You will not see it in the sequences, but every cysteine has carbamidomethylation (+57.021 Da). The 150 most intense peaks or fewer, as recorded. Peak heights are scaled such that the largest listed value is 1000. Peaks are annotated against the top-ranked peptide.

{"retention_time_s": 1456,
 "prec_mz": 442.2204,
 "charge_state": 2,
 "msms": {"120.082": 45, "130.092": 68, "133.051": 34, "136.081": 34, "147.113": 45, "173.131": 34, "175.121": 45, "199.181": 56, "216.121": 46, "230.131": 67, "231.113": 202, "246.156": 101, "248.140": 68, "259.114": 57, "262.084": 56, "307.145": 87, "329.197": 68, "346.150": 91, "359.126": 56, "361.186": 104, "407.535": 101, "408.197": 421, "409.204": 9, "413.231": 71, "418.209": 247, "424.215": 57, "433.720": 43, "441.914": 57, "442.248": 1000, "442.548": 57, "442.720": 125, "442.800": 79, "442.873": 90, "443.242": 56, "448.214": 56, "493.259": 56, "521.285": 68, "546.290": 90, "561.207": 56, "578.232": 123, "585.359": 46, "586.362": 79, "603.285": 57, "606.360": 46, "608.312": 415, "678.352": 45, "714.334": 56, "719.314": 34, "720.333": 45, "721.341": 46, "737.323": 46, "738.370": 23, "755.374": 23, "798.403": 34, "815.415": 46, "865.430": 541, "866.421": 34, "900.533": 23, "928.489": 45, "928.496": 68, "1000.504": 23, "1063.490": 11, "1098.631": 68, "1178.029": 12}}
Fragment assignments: Imm-F at 120.082, y1 at 147.113, a2 at 248.140, b2-NH3 at 259.114, y2 at 307.145, y3 at 408.197, y3+i at 409.204, y4 at 521.285, y5 at 608.312, b6-H2O at 719.314, b6 at 737.323, y6 at 755.374
Interpretation: QFSITCK (very strong)
Elemental formula: C38H62N10O12S
Calculated mass: 882.4269 Da
Precursor mass error: -0.8 ppm
Explained intensity: 22%
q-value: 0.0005
Observed mass: 882.426 Da
Residues whose order the peaks leave open: none

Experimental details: The proteins underwent trypsin digestion.